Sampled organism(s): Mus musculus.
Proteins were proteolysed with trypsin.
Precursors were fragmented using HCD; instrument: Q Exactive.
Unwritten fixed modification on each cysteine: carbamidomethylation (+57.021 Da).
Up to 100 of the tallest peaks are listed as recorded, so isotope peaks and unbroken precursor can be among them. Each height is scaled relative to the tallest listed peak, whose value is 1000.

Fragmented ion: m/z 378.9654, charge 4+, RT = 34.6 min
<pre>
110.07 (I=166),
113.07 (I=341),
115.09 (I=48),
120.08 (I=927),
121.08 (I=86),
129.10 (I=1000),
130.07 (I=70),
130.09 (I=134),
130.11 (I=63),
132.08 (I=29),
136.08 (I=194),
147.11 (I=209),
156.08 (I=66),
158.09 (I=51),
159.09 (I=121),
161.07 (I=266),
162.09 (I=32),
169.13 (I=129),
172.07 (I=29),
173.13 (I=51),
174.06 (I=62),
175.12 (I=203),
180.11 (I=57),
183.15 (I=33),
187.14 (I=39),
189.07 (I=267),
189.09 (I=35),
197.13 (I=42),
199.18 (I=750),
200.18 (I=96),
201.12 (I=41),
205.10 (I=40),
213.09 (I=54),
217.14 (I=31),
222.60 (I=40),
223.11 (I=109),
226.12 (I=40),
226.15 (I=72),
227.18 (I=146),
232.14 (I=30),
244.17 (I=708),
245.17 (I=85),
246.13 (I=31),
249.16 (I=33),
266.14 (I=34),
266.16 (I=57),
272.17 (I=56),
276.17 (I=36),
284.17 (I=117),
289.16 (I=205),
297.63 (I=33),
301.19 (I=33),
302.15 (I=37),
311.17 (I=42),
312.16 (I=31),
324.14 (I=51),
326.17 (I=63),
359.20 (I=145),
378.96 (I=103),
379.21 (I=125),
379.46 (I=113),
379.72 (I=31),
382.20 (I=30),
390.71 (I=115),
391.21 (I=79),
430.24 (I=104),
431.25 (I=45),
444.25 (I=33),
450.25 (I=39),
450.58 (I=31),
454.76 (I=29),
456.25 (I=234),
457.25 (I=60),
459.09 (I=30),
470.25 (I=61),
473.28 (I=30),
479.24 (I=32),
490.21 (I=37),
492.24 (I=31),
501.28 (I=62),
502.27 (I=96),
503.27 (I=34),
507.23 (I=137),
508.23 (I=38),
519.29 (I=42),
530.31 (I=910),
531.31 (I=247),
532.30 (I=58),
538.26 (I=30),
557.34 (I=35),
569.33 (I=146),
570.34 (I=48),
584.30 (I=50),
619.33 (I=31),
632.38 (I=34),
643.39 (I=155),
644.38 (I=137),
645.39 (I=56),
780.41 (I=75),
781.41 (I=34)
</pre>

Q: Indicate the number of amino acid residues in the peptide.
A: The peptide is 12 residues long.

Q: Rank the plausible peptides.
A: FKDTIKPVNWHK - almost certain

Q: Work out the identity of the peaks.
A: [(110.07, "imm. H"), (120.08, "imm. F"), (121.08, "imm. F isotope"), (129.10, "y1-H2O"), (130.09, "y1-NH3"), (130.11, "y1-H2O isotope"), (147.11, "y1"), (159.09, "imm. W"), (266.16, "y2-H2O"), (276.17, "b2"), (284.17, "y2"), (311.17, "int. PVN"), (378.96, "parent++++"), (379.21, "parent++++ isotope"), (379.46, "parent++++ 2nd isotope"), (379.72, "parent++++ 3rd isotope"), (390.71, "y6++"), (454.76, "y7++"), (456.25, "b11+++"), (470.25, "y3"), (492.24, "b4"), (584.30, "y4"), (619.33, "y10++"), (780.41, "y6"), (781.41, "y6 isotope")]